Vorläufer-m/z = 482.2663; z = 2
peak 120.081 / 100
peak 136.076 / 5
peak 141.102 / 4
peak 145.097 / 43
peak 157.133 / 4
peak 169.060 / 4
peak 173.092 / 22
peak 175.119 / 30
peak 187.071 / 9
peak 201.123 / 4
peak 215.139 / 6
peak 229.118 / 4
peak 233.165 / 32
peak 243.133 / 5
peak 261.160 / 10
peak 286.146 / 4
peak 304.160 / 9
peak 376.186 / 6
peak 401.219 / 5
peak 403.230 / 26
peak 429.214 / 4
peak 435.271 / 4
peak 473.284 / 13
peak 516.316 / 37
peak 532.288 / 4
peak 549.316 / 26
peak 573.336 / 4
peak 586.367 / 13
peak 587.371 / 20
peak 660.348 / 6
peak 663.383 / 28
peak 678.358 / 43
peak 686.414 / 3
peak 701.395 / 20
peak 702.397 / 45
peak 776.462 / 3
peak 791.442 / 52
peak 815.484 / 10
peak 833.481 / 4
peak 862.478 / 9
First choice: TALENFLR [confident]
Modifications: none; Formula: C43H70N12O13; Theoretical neutral mass: 962.5185 Da; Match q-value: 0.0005; Species: Saccharomyces cerevisiae; Measured neutral mass: 962.518 Da; Order not shown by the fragments: F6-L7
Identified fragments: immonium F at 120.081, y6 at 791.442, a2 at 145.097, y5 at 678.358, internal-FL-CO at 233.165, y1 at 175.119, y4 at 549.316, b2 at 173.092, internal-FL at 261.160, y7 at 862.478, internal-LE-CO at 215.139, y5-H2O at 660.348, internal-LE at 243.133, y3 at 435.271, y4-NH3 at 532.288

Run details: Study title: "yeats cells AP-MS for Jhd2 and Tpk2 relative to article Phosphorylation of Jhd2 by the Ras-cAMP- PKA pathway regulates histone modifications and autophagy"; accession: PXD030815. Derived from Saccharomyces cerevisiae. Recorded for this sample: material: affinity-purified protein complexes from cell lysate; medium: YPD rich medium; time: grown to OD600 1.0; extract: anti-FLAG or IgG bead affinity purification, on-bead trypsin digest. Proteolysis was carried out with trypsin. Fragmentation by HCD; spectra measured on Q Exactive HF.